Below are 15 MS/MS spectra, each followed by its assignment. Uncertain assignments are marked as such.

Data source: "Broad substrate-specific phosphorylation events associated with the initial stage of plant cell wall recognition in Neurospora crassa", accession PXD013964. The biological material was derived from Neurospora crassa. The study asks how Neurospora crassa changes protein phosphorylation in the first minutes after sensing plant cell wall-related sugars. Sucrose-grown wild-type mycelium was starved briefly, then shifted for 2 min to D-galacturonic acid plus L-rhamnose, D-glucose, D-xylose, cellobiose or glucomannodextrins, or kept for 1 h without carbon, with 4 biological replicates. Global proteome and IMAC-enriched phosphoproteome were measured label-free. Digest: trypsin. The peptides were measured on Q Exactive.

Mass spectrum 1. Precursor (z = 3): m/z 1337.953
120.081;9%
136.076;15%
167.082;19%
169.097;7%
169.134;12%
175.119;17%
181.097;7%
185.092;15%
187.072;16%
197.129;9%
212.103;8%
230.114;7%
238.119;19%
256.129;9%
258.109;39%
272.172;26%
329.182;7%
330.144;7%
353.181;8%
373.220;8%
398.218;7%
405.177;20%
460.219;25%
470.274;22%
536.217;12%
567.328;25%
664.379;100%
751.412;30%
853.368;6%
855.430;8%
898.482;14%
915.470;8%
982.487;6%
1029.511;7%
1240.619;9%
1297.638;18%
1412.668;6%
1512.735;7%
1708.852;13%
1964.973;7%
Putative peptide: S(+79.97)PSVNNLETFGATIPSYGMPSAPVTNGPNMFSPPPPTR selected as M+2 [30%]; or SPS(+79.97)VNNLETFGATIPSYGMPSAPVTNGPNMFSPPPPTR selected as M+2 [15%]; or SPSVNNLETFGAT(+79.97)IPSYGMPSAPVTNGPNMFSPPPPTR selected as M+2 [10%]; or SPSVNNLET(+79.97)FGATIPSYGMPSAPVTNGPNMFSPPPPTR selected as M+2 [10%]
Too few site-determining ions to place the modification firmly.
Peaks accounted for (first sequence):
175.119,y1
373.220,y3
470.274,y4
567.328,y5
664.379,y6
751.412,y7
898.482,y8
1240.619,y11
1297.638,y12
1512.735,y14
1708.852,y16
982.487,y19^2
1412.668,y28-17^2
167.082,b2-98
353.181,b4-98
169.097,int(AP)
169.134,int(PV-28)
185.092,int(PS)
197.129,int(PV)
212.103,int(PN)
230.114,int(GAT)
238.119,int(PSA-18)
256.129,int(PSA)
405.177,int(PSYG)
536.217,int(PSYGM)
120.081,F immonium
136.076,Y immonium

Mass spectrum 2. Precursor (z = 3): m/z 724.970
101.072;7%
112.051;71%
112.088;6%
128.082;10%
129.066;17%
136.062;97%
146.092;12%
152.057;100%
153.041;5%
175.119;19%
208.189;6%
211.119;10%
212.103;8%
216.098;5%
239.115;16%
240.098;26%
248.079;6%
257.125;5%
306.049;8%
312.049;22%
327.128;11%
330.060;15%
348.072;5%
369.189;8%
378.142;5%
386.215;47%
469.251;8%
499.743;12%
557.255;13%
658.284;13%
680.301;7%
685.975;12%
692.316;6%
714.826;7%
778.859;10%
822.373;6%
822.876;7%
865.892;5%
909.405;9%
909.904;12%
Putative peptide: QQSSSGAISDDNSGRDT(+79.97)PNR selected as M+1 [80%]; or QQSSSGAISDDNS(+79.97)GRDTPNR selected as M+1 [5%]
Too few site-determining ions to place the modification firmly.
Protein: Uncharacterized protein (NCU08695, Q7S855)
Peaks accounted for (first sequence):
175.119,y1
386.215,y3
257.125,b2
369.189,y3-17
469.251,y4-98
499.743,y9-98^2
557.255,y10-98^2
658.284,y12-98^2
714.826,y13-98^2
778.859,y15-98^2
822.373,y16-98^2
865.892,y17-98^2
909.405,y18-98^2
239.115,b2-18
240.098,b2-17
327.128,b3-17
101.072,a1
216.098,int(SGA)
112.088,R-17 immonium
822.876,y16-98^2 isotope
909.904,y18-98^2 isotope

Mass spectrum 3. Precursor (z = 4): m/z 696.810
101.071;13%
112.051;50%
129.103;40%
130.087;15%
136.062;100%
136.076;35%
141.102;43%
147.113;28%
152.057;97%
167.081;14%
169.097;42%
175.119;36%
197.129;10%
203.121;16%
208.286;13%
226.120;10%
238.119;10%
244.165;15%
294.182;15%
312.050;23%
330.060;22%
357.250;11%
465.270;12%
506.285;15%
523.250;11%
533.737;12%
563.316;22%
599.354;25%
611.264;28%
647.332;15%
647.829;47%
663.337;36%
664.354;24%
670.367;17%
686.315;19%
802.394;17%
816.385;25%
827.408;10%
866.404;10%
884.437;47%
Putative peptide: RS(+79.97)RT(+79.97)PM(+15.99)TGQGAPAGGQGIGYTGPPHR selected as M+1 [45%]; or RSRT(+79.97)PM(+15.99)T(+79.97)GQGAPAGGQGIGYTGPPHR selected as M+1 [30%]; or RS(+79.97)RTPM(+15.99)T(+79.97)GQGAPAGGQGIGYTGPPHR selected as M+1 [15%]
Too few site-determining ions to place the modification firmly.
Protein: RNP domain-containing protein (NCU02404, V5ILJ4)
Peaks accounted for (first sequence):
175.119,y1
506.285,y4
664.354,y6
827.408,y7
884.437,y8
647.332,y6-17
611.264,b11-98^2
226.120,int(GAP)
101.071,Q immonium
136.076,Y immonium

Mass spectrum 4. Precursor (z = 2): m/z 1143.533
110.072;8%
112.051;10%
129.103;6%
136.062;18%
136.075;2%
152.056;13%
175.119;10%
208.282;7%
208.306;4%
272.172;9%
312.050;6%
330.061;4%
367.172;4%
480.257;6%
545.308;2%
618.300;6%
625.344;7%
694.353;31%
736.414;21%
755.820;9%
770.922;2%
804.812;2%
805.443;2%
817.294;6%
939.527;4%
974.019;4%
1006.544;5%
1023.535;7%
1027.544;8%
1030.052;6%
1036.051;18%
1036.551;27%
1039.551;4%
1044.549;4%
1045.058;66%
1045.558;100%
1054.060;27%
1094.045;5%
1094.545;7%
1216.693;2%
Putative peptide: AASHLS(+79.97)S(+79.97)PSAPLPQRPQQPR selected as M+1 [85%]
Modified residues: phosphorylation on S6 and phosphorylation on S7 | Molecular formula: C91H151N31O34P2 | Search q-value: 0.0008 | Protein: Bromodomain protein-3 (bdp-3, V5IPQ4)
Peaks accounted for:
175.119,y1
272.172,y2
625.344,y5
1216.693,y10
736.414,y13^2
367.172,b4
480.257,b5
770.922,y14-98^2
1094.045,parent-98^2
110.072,H immonium
1094.545,parent-98^2 isotope

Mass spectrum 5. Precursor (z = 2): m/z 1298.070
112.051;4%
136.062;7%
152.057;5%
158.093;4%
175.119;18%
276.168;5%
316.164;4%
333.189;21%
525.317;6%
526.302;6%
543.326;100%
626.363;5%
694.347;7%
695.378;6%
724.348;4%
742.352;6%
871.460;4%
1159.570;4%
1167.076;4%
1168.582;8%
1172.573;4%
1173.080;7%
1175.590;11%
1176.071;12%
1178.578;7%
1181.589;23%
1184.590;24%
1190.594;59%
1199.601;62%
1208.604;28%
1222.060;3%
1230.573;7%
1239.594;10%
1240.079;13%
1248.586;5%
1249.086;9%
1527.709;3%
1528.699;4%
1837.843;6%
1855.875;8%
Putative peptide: ENTSGPRPYAQTGVS(+79.97)GTST(+79.97)PIGTR selected as M+1 [40%]; or ENTSGPRPYAQT(+79.97)GVSGTST(+79.97)PIGTR selected as M+1 [30%]
Too few site-determining ions to place the modification firmly.
Peaks accounted for (first sequence):
175.119,y1
276.168,y2
333.189,y3
543.326,y5
724.348,y6
742.352,b7
158.093,y1-17
316.164,y3-17
525.317,y5-18
526.302,y5-17
626.363,y6-98
871.460,y9-98
1527.709,b15-98
1248.586,parent-98^2
1249.086,parent-98^2 isotope

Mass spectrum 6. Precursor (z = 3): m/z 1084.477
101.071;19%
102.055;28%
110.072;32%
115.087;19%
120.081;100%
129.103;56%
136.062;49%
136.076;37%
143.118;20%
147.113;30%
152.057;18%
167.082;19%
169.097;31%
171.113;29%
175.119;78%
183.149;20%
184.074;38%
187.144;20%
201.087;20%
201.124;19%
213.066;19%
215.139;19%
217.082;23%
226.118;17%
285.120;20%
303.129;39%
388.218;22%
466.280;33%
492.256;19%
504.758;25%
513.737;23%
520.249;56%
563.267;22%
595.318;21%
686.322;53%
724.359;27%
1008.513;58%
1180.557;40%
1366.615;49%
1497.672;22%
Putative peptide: SFREPS(+79.97)PGGEVAESELMGEGDGGGLEEYKR selected as M+2 [90%]
Modified residues: phosphorylation on S6 | Molecular formula: C133H206N37O54PS | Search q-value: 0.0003 | Protein: RNA helicase HEL117 (NCU04776, Q7S633)
Peaks accounted for:
175.119,y1
466.280,y3
595.318,y4
724.359,y5
1008.513,y9
504.758,y9^2
1180.557,y11
1366.615,y13
1497.672,y14
520.249,b4
686.322,b6-98
513.737,b10-98^2
563.267,b11-98^2
492.256,a4
143.118,int(VA-28)
171.113,int(VA)
201.087,int(AE)
217.082,int(ES)
102.055,E immonium
120.081,F immonium
136.076,Y immonium

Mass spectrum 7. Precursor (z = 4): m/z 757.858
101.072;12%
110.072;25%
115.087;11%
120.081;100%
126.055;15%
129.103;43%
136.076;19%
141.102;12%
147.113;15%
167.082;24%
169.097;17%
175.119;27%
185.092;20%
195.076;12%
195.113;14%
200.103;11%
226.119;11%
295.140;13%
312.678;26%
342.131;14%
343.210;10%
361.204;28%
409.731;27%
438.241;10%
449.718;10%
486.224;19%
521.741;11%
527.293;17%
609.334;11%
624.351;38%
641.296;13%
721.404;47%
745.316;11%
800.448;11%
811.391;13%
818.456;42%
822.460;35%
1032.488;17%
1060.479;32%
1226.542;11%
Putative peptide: HRDS(+79.97)ASSFTAPSPPTAASFVNPPPPSPAR selected as M+2 [25%]; or HRDSAS(+79.97)SFTAPSPPTAASFVNPPPPSPAR selected as M+2 [25%]; or HRDSASS(+79.97)FTAPSPPTAASFVNPPPPSPAR selected as M+2 [25%]; or HRDSASSFT(+79.97)APSPPTAASFVNPPPPSPAR selected as M+2 [10%]
Too few site-determining ions to place the modification firmly.
Protein: Chromatin assembly factor 1 protein (cac-2, Q7SGQ8)
Peaks accounted for (first sequence):
175.119,y1
343.210,y3
527.293,y5
624.351,y6
312.678,y6^2
721.404,y7
361.204,y7^2
818.456,y8
409.731,y8^2
800.448,y8-18
486.224,b9-98^2
521.741,b10-98^2
141.102,int(AP-28)
167.082,int(PS-18)
169.097,int(AP)
185.092,int(PS)
195.113,int(PP)
110.072,H immonium
120.081,F immonium

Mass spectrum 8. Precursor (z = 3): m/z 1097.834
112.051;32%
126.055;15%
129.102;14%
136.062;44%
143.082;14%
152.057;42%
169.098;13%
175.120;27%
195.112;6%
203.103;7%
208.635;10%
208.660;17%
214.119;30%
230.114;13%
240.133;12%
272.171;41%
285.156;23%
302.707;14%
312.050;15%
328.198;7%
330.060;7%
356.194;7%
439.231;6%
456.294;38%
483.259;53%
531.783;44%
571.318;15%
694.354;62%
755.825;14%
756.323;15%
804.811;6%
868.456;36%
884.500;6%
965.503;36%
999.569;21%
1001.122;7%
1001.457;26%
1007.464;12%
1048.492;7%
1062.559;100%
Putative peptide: AAAAATQMSSKPDNSTATQS(+79.97)GGNPPPAEDLAPR selected as M+2 [35%]; or AAAAATQMS(+79.97)SKPDNSTATQSGGNPPPAEDLAPR selected as M+2 [15%]; or AAAAATQMSS(+79.97)KPDNSTATQSGGNPPPAEDLAPR selected as M+2 [15%]; or AAAAATQMSSKPDNS(+79.97)TATQSGGNPPPAEDLAPR selected as M+2 [10%]
Too few site-determining ions to place the modification firmly.
Peaks accounted for (first sequence):
175.120,y1
272.171,y2
456.294,y4
571.318,y5
868.456,y8
965.503,y9
483.259,y9^2
1062.559,y10
531.783,y10^2
143.082,b2
214.119,b3
285.156,b4
356.194,b5
439.231,b6-18
328.198,a5
169.098,int(PA)
195.112,int(PP)
230.114,int(TQ)

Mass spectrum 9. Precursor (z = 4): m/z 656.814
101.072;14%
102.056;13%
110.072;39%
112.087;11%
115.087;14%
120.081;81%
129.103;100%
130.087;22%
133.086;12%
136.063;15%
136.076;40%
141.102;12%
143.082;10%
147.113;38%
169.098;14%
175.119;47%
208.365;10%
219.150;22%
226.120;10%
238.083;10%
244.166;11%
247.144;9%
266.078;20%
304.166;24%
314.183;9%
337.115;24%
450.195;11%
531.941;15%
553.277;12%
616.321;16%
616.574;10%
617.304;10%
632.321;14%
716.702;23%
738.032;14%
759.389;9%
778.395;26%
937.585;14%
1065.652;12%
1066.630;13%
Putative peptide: KGGAPSLAADSRPSSVRPEAAM(+15.99)S(+79.97)ER selected as M+1 [15%]; or KGGAPS(+79.97)LAADSRPSSVRPEAAM(+15.99)SER selected as M+1 [10%]; or KGGAPSLAADS(+79.97)RPSSVRPEAAM(+15.99)SER selected as M+1 [10%]; or SNPHPAATPS(+79.97)VNSGHRTPSGRSTTK [10%]
Peaks accounted for (first sequence):
175.119,y1
304.166,y2
314.183,b4
169.098,b2-17
226.120,b3-17
102.056,E immonium
112.087,R-17 immonium

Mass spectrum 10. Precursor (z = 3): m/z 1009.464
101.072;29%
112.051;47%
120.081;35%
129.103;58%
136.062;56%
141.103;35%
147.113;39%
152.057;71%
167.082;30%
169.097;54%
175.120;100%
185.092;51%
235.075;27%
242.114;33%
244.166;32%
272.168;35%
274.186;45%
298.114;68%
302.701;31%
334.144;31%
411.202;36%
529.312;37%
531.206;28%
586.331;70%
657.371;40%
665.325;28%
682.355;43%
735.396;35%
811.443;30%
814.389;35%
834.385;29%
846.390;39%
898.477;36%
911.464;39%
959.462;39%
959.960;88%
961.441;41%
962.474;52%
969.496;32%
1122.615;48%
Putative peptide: NNS(+79.97)ITGLIQQPSPGSSSDQASAM(+15.99)AGPSAVR selected as M+2 [65%]; or NNSITGLIQQPS(+79.97)PGSSSDQASAM(+15.99)AGPSAVR selected as M+2 [15%]; or NNSIT(+79.97)GLIQQPSPGSSSDQASAM(+15.99)AGPSAVR selected as M+2 [10%]
Too few site-determining ions to place the modification firmly.
Protein: Rho GAP domain-containing protein (NCU02524, Q7SHT9)
Peaks accounted for (first sequence):
175.120,y1
274.186,y2
529.312,y5
586.331,y6
657.371,y7
962.474,y10
846.390,y18^2
811.443,y9-64
898.477,y10-64
814.389,y18-64^2
298.114,b3-98
411.202,b4-98
682.355,b7-98
242.114,int(SPG)
531.206,int(PGSSSD)
101.072,Q immonium

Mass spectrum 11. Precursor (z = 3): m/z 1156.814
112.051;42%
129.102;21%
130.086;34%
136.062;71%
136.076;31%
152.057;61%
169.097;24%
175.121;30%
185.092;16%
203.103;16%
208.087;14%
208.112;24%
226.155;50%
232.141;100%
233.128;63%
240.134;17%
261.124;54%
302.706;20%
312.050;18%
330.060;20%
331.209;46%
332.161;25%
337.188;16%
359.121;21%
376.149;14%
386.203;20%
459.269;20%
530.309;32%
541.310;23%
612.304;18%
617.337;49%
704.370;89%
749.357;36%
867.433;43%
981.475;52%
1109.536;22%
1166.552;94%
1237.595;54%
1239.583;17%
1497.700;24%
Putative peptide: TT(+79.97)PKAEGEADSEEDAGGEDPYAGQNYSSAQVGR selected as M+2 [55%]; or TTPKAEGEADS(+79.97)EEDAGGEDPYAGQNYSSAQVGR selected as M+2 [25%]; or T(+79.97)TPKAEGEADSEEDAGGEDPYAGQNYSSAQVGR selected as M+2 [10%]
Too few site-determining ions to place the modification firmly.
Protein: Heat-shock transcription factor-1 (hsf-1, Q7SBY0)
Peaks accounted for (first sequence):
175.121,y1
232.141,y2
331.209,y3
459.269,y4
530.309,y5
617.337,y6
704.370,y7
867.433,y8
981.475,y9
1109.536,y10
1166.552,y11
1237.595,y12
1497.700,y14
749.357,y14^2
185.092,b2-98
226.155,int(PK)
233.128,int(PY-28)
261.124,int(PY)
332.161,int(PYA)
359.121,int(GGED)
376.149,int(DPY)
386.203,int(KAEG)
612.304,int(PKAEGE)
136.076,Y immonium

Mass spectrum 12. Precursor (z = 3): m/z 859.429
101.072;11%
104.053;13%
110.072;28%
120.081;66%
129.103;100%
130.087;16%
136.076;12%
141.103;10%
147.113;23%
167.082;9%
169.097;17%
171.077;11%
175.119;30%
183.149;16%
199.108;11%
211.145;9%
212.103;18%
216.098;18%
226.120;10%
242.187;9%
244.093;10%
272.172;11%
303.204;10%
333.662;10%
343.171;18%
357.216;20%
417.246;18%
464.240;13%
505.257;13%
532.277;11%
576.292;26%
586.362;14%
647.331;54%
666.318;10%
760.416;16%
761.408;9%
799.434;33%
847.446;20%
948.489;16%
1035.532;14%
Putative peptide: KLNSQTIGVMITAS(+79.97)HNPAVDNGVK selected as M+2 [45%]; or KLNSQTIGVMIT(+79.97)ASHNPAVDNGVK selected as M+2 [15%]; or KLN(+0.98)S(+79.97)QTIGVMITASHNPAVDNGVK selected as M+1 [10%]; or KLNS(+79.97)QTIGVMITASHNPAVDNGVK selected as M+2 [10%]
Peaks accounted for (first sequence):
147.113,y1
303.204,y3
417.246,y4
532.277,y5
799.434,y8
242.187,b2
129.103,y1-18
130.087,y1-17
101.072,Q immonium
104.053,M immonium
110.072,H immonium

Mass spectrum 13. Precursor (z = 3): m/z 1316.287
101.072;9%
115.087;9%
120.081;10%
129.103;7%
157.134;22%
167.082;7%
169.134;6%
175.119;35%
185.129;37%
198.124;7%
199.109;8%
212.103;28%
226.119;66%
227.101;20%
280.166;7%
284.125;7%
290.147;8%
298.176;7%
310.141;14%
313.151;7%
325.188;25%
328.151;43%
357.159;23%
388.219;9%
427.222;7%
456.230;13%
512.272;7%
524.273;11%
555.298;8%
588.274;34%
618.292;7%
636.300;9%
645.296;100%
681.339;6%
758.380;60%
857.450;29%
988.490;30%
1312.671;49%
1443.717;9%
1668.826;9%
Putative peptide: AIIPET(+79.97)PVTEFEDTPVSPDASPQMPNIMVLGPSNDR selected as M+2 [40%]; or AIIPETPVTEFEDTPVSPDAS(+79.97)PQMPNIMVLGPSNDR selected as M+2 [20%]; or AIIPETPVTEFEDTPVS(+79.97)PDASPQMPNIMVLGPSNDR selected as M+2 [15%]; or AIIPETPVTEFEDT(+79.97)PVSPDASPQMPNIMVLGPSNDR selected as M+2 [10%]
Too few site-determining ions to place the modification firmly.
Protein: DUF7624 domain-containing protein (NCU02606, V5IRH4)
Peaks accounted for (first sequence):
175.119,y1
290.147,y2
588.274,y5
645.296,y6
758.380,y7
857.450,y8
988.490,y9
1312.671,y12
1443.717,y13
1668.826,y15
185.129,b2
157.134,a2
198.124,int(PQ-28)
199.109,int(TP)
212.103,int(PN)
226.119,int(PQ)
227.101,int(PE)
280.166,int(PVT-18)
284.125,int(PDA)
298.176,int(PVT)
313.151,int(SPQ)
325.188,int(PNI)
357.159,int(PQM)
427.222,int(PVTE)
456.230,int(MPNI)
555.298,int(PNIMV)
681.339,int(PQMPNI)
101.072,Q immonium
120.081,F immonium

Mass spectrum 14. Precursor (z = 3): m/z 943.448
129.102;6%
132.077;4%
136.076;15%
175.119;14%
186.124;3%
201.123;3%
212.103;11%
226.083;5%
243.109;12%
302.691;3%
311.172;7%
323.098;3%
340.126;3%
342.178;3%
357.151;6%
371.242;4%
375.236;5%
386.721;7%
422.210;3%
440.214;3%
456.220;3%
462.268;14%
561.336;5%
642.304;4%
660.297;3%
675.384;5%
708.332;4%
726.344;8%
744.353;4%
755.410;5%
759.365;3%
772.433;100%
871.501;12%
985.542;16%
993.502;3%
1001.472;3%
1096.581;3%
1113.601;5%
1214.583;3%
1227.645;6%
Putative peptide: ISGTGSGTT(+79.97)PPGSTYGVNQNVPNVSSLR selected as M+1 [50%]; or ISGTGSGT(+79.97)TPPGSTYGVNQNVPNVSSLR selected as M+1 [10%]; or ISGTGS(+79.97)GTTPPGSTYGVNQNVPNVSSLR selected as M+1 [10%]; or ISGT(+79.97)GSGTTPPGSTYGVNQNVPNVSSLR selected as M+1 [10%]
Too few site-determining ions to place the modification firmly.
Protein: BAR domain-containing protein (NCU01068, Q1K8A1)
Peaks accounted for (first sequence):
175.119,y1
375.236,y3
462.268,y4
561.336,y5
675.384,y6
772.433,y7
386.721,y7^2
871.501,y8
985.542,y9
1113.601,y10
1227.645,y11
993.502,y19^2
201.123,b2
755.410,y7-17
1096.581,y10-17
744.353,b9-98
212.103,int(PN)
243.109,int(NQ)
311.172,int(NVP)
342.178,int(VNQ)
357.151,int(NQN)
440.214,int(PPGST)
456.220,int(VNQN)
136.076,Y immonium

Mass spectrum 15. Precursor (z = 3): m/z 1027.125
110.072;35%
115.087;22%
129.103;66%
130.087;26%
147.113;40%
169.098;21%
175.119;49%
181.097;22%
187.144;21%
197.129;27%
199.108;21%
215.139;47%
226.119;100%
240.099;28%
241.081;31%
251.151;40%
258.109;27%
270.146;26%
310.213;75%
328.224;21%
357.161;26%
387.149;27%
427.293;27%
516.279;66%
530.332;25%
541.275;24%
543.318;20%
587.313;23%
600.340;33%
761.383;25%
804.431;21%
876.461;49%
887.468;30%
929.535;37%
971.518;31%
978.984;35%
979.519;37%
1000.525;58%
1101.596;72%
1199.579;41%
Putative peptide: LEDDGPTSAPTPATMGT(+79.97)PQMPQMNGVQVK selected as M+1 [25%]; or LEDDGPTSAPT(+79.97)PATMGTPQMPQMNGVQVK selected as M+1 [10%]; or LEDDGPTS(+79.97)APTPATMGTPQMPQMNGVQVK selected as M+1 [5%]
Too few site-determining ions to place the modification firmly.
Peaks accounted for (first sequence):
147.113,y1
530.332,y5
1000.525,y9
129.103,y1-18
130.087,y1-17
215.139,a2